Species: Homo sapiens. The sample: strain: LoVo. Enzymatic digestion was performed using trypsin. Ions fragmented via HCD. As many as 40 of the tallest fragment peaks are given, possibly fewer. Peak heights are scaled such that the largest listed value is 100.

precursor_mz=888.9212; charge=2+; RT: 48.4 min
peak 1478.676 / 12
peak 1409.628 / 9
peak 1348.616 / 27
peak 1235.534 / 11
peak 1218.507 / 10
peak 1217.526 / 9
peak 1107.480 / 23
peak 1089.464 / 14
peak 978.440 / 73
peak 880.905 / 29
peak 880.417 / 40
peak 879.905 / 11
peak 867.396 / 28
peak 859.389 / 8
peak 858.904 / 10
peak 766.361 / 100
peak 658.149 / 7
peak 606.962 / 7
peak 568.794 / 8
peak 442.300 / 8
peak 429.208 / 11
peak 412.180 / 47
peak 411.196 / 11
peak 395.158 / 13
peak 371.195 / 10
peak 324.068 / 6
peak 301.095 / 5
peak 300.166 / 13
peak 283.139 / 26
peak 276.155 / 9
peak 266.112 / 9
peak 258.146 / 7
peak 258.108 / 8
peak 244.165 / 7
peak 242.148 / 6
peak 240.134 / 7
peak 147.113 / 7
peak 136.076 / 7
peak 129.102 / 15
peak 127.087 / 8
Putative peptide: (carb)-QKEIQEPDPTYEEK (prob. 0.98)
PTMs: carbamylation on the N-terminus
Calculated mass: 1775.8214 Da
Explained intensity: 66%
Protein: SWI/SNF-related matrix-associated actin-dependent regulator of chromatin subfamily A member 5 (SMARCA5, O60264)
Protein positions: 70-83
Protein's organism: Homo sapiens
Order taken from the database: Q1-K2, P7-D8, P9-E12
Identified fragments:
* 766.36 = y6+
* 978.44 = y8+
* 412.18 = b3-NH3+
* 1348.62 = y11+
* 283.14 = b2-NH3+
* 1107.48 = y9+
* 129.10 = y1-H2O+
* 1089.46 = y9-H2O+
* 300.17 = b2+
* 1235.53 = y10+
* 879.91 = p-H2O++
* 429.21 = b3+
* 411.20 = b3-H2O+
* 1218.51 = y10-NH3+
* 1217.53 = y10-H2O+
* 276.16 = y2+
* 258.11 = int. QE
* 136.08 = imm(Y)
* 258.15 = y2-H2O+
* 147.11 = y1+
* 242.15 = int. IQ